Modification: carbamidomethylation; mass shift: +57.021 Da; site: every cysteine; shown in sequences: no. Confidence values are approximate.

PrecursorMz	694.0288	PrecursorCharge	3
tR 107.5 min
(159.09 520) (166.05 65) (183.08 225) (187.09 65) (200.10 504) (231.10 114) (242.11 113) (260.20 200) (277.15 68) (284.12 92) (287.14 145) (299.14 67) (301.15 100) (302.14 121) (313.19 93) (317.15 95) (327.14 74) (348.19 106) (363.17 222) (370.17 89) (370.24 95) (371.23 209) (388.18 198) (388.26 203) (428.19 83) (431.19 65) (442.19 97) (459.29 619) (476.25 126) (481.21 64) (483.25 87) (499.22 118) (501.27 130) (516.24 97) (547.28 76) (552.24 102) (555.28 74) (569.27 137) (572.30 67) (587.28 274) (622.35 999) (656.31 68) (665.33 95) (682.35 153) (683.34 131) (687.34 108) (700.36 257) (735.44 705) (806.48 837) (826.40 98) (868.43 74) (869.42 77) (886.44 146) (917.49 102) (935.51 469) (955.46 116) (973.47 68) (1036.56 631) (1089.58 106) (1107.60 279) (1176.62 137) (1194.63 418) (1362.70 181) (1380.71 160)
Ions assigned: 260.20 (y2) | 388.26 (y3) | 459.29 (y4) | 622.35 (y5) | 735.44 (y6) | 806.48 (y7) | 935.51 (y8) | 1036.56 (y9) | 1107.60 (y10) | 1194.63 (y11) | 1380.71 (y12) | 200.10 (b2) | 301.15 (b3) | 388.18 (b4) | 516.24 (b5) | 587.28 (b6) | 700.36 (b7) | 886.44 (b8) | 973.47 (b9) | 370.24 (y3-H2O) | 371.23 (y3-NH3) | 1089.58 (y10-H2O) | 1176.62 (y11-H2O) | 1362.70 (y12-H2O) | 183.08 (b2-NH3) | 284.12 (b3-NH3) | 370.17 (b4-H2O) | 499.22 (b5-NH3) | 569.27 (b6-H2O) | 682.35 (b7-H2O) | 683.34 (b7-NH3) | 868.43 (b8-H2O) | 869.42 (b8-NH3) | 955.46 (b9-H2O) | 231.10 (internal TE) | 277.15 (internal LY) | 287.14 (internal SQA) | 299.14 (internal QTS-H2O) | 302.14 (internal ATE) | 313.19 (internal QAL) | 317.15 (internal QTS) | 348.19 (internal ALY) | 363.17 (internal YAQ) | 476.25 (internal LYAQ) | 159.09 (Imm-W)
Best candidate: AQTSQALWSATEALYAQLK
Probability correct: 99%
Mods: none
Chemical formula: C93H146N24O30
Monoisotopic mass: 2079.0637 Da
Matched intensity: 87%
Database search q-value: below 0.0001
Measured neutral mass: 2079.065 Da

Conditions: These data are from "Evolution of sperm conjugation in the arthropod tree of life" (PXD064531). Sample conditions: organism: Cuerna striata; material: spermatostyles (pooled from several males); extract: SDS-PAGE gel slice, in-gel tryptic digest; fraction: gel slice 3. Cleavage enzyme: trypsin. Acquisition instrument: Orbitrap Fusion Lumos.